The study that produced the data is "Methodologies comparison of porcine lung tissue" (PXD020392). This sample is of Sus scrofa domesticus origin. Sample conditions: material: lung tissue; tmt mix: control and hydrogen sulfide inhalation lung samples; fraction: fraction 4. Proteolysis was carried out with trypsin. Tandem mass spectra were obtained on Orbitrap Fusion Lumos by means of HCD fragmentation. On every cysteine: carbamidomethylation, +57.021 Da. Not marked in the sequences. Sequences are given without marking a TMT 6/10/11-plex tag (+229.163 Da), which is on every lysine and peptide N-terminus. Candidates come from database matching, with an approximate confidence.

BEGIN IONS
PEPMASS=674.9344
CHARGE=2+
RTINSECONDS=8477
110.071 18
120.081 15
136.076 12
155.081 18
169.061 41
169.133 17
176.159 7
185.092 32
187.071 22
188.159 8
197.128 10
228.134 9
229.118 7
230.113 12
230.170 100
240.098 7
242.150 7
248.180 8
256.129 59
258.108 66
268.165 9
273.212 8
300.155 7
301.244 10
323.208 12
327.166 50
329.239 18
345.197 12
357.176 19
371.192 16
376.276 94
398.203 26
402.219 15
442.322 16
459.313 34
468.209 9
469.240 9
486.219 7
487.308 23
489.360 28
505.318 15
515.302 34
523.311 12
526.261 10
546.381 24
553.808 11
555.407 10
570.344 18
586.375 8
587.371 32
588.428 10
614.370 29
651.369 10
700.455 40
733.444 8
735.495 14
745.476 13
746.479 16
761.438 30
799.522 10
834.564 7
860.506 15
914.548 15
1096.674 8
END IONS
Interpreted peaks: 376.276 [y(1)], 489.360 [y(2)], 588.428 [y(3)], 735.495 [y(4)], 834.564 [y(5)], 345.197 [b(1)], 402.219 [b(2)], 515.302 [b(3)], 614.370 [b(4)], 761.438 [b(5)], 860.506 [b(6)], 487.308 [a(3)], 586.375 [a(4)], 733.444 [a(5)], 120.081 [imm(F)], 230.170 [intact tag]
Possible peptides:
#1 DGLVFVLK 0.99
Molecular formula: C59[13C]8H111N11[15N]2O15
Precursor mass error: +0.8 ppm
Intensity explained: 34%
Order not fixed by the main ion series: none